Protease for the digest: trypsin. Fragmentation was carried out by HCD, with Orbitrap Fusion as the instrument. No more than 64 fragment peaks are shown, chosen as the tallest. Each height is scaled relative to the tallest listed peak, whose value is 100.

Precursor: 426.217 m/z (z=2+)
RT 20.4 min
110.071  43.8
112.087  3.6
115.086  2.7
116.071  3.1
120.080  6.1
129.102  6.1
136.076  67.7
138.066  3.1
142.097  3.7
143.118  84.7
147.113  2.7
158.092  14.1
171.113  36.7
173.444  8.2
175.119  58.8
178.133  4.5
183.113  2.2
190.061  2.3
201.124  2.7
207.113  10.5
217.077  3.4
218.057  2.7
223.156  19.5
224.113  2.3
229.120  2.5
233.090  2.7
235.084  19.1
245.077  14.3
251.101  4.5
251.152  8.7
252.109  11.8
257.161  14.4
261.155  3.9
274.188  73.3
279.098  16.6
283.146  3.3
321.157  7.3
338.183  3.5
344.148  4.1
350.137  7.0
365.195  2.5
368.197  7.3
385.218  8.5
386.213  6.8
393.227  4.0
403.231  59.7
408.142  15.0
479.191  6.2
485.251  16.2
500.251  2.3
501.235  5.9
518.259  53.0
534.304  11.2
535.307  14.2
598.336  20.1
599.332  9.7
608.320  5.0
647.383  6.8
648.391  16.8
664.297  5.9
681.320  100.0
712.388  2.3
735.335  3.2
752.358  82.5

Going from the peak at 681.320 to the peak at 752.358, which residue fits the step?
The gap amounts to 71.038; the matching residue is alanine (A) at residue mass 71.037.

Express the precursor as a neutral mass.
The calculation (m/z − 1.00728) × 2 returns 850.419 Da.

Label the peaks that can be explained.
* 681.320 = y(5)
* 143.118 = a(2)
* 752.358 = y(6)
* 274.188 = y(2)
* 136.076 = Y immonium
* 403.231 = y(3)
* 175.119 = y(1)
* 518.259 = y(4)
* 171.113 = b(2)
* 279.098 = int. YD
* 408.142 = int. YDE
* 257.161 = y(2)-17
* 245.077 = int. DE
* 158.092 = y(1)-17
* 385.218 = y(3)-18
* 350.137 = int. AYD
* 664.297 = y(5)-17
* 501.235 = y(4)-17
* 251.101 = int. YD-28
* 344.148 = int. DEV
* 112.087 = R-17 immonium
* 735.335 = y(6)-17
* 201.124 = int. EV-28
* 229.120 = int. EV
* 500.251 = y(4)-18

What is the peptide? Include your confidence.
* VAYDEVR, near certain